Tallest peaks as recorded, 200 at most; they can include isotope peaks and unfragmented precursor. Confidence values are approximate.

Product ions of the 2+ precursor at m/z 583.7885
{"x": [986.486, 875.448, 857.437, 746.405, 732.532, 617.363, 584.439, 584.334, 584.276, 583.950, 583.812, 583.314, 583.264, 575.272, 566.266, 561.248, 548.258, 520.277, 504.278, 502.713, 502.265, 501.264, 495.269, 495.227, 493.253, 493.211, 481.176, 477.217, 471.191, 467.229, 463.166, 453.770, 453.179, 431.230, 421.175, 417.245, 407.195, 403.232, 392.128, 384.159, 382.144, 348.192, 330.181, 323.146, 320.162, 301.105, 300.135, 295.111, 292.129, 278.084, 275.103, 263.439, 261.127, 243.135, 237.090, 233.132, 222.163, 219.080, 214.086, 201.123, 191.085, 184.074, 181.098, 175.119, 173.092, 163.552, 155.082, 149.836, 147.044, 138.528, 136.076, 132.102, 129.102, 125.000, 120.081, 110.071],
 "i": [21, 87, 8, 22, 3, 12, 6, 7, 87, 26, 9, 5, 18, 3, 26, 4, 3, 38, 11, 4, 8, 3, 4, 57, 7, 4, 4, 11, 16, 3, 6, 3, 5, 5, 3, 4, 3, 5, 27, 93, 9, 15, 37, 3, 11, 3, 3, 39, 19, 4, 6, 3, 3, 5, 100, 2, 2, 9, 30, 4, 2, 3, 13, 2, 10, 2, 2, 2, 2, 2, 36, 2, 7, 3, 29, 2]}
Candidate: YQEELSREL
Match probability: 0.99
Modified residues: none
Calculated monoisotopic mass: 1165.5615 Da
Precursor error: +0.8 ppm
Intensity explained: 22%
Bonds covered: 6 of 8
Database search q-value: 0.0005
Source protein: TRIO and F-actin-binding protein (TRIOBP, Q9H2D6)
Protein positions: 2166-2174
Observed mass: 1165.562 Da
Marked peaks: 132.102 = y1, 417.245 = y3, 504.278 = y4, 617.363 = y5, 746.405 = y6, 875.448 = y7, 292.129 = b2, 421.175 = b3, 243.135 = y2-18, 857.437 = y7-18, 986.486 = y8-17, 493.253 = y8-18(2+), 275.103 = b2-17, 575.272 = prec-17(2+), 136.076 = Y immonium

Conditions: The analysed material came from Homo sapiens. Conditions of this sample: material: primary tumor tissue (colon); clinical group: gastrointestinal stromal tumor; extract: HLA class I peptides (W6/32 immunoprecipitation). Protease treatment was omitted before the peptides were measured. MS used: Orbitrap Ascend.